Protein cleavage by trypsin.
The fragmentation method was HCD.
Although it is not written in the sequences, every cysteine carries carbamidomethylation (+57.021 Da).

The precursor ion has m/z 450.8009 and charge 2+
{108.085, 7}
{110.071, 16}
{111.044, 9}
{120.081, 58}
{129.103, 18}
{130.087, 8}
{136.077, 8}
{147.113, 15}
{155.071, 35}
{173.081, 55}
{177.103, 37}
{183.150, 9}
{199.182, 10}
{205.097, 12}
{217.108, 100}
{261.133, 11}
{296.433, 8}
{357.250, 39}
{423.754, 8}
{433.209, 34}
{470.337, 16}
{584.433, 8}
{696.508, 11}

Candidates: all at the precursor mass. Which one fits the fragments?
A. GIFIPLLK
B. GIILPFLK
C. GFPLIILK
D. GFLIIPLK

Answer: D

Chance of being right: 98%
Labelled peaks: 147.11 is y1 | 357.25 is y3 | 470.34 is y4 | 696.51 is y6 | 205.10 is b2 | 129.10 is y1-H2O | 130.09 is y1-NH3 | 177.10 is a2 | 120.08 is imm(F)